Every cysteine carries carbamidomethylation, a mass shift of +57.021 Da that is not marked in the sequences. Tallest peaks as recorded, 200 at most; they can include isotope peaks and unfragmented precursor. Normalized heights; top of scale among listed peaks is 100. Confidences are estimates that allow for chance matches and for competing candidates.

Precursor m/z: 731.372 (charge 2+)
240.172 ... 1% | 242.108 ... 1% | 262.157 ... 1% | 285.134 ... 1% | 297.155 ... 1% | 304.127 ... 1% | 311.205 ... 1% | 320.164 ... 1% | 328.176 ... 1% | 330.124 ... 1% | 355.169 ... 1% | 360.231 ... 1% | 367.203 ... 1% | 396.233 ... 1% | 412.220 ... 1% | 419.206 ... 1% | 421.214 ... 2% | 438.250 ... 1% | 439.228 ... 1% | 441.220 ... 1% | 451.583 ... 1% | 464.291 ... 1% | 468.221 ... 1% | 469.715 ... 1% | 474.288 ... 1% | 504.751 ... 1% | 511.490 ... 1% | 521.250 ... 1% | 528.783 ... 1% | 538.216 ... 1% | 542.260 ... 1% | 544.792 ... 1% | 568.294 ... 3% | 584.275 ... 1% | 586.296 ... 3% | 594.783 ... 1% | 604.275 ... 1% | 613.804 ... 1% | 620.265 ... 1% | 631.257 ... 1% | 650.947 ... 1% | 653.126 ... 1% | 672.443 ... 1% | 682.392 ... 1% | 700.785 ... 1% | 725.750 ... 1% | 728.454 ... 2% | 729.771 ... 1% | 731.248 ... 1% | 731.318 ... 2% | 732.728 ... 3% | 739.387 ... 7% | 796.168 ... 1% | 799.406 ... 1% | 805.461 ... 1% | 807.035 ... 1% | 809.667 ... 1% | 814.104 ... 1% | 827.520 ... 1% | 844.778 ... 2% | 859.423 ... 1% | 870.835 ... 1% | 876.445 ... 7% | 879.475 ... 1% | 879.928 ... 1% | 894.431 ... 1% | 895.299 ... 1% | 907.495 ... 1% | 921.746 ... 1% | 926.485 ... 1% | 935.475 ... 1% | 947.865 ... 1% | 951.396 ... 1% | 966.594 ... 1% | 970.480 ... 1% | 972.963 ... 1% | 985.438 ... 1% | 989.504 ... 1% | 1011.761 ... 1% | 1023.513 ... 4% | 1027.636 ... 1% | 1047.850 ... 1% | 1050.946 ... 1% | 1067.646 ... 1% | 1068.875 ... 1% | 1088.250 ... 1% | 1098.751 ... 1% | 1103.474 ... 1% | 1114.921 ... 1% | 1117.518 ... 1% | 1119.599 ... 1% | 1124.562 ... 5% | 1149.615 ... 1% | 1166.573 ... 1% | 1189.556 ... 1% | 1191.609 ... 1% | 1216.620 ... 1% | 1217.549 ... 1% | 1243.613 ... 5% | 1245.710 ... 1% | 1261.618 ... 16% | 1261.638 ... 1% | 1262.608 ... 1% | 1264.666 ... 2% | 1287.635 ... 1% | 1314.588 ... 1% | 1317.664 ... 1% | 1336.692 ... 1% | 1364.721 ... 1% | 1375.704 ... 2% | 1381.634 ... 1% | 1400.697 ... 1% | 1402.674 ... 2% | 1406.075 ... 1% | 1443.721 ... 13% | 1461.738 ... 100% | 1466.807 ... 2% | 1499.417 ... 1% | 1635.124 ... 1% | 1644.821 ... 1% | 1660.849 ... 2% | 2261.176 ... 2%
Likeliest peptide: SIHTFHGNFFVR
Conf.: 90%
Other candidates: n/a
Modified residues: none | Elemental formula: C69H96N20O16 | Calculated monoisotopic mass: 1460.7313 Da | Share of listed intensity explained: 59% | Backbone bonds with an ion: 7 of 11 | Protein: Protein transport protein Sec24A (Sec24a, Q3U2P1) | Neutral mass: 1460.729 Da | Residues the ladder does not order: S1-I2, G7-F9, V11-R12
Marked peaks:
m/z 1461.738: precursor
m/z 1261.618: y10
m/z 739.387: y6
m/z 876.445: y7
m/z 1243.613: y10-H2O
m/z 1124.562: y9
m/z 1023.513: y8
m/z 586.296: b5
m/z 421.214: b4-H2O
m/z 439.228: b4
m/z 859.423: y7-NH3
m/z 521.250: b9++
m/z 594.783: b10++

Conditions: organism=Mus musculus. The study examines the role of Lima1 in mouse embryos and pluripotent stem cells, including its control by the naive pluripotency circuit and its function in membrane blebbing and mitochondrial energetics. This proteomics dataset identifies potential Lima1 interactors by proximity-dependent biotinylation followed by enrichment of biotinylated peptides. Recorded for this sample: treatment: proximity-dependent biotinylation of Lima1 interactors; extract: anti-biotin antibody enrichment of biotinylated peptides. Proteins were proteolysed with trypsin. Recorded on timsTOF Pro. Where isotope peaks gave a fragment's charge, it was converted to its singly charged m/z.